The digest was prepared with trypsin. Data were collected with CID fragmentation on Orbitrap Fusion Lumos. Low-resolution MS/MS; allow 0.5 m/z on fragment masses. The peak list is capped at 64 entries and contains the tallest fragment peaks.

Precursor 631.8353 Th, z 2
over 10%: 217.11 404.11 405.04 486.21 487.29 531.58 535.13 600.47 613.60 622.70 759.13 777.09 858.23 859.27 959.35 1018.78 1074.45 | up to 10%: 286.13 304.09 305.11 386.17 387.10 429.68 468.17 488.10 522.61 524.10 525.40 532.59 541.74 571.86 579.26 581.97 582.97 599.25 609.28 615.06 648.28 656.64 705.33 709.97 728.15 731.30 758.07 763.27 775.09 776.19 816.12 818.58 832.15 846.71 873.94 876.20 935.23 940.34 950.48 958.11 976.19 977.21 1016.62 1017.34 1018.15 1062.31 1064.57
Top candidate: TSDTPIIMVSAK
Posterior probability: 0.99
Other contenders: n/a
Formula: C54H95N13O19S
Monoisotopic mass: 1261.6588 Da
Error: -2.2 ppm
Explained intensity: 49%
Cleavages seen: 7 of 11
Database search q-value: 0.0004
Order not shown by the fragments: T1-S2, P5-I6, S10-K12
Annotation: b_3 (304.09); y_3 (305.11); y_4-H2O (386.17); y_4-NH3 or b_4-H2O (387.10); y_4 (404.11); b_4 (405.04); y_8++ (429.68); y_5 (535.13); b_6 (615.06); prec-H2O++ (622.70); y_6 (648.28); b_7 (728.15); y_8 (858.23); b_9-H2O (940.34); y_9 (959.35); y_10 (1074.45)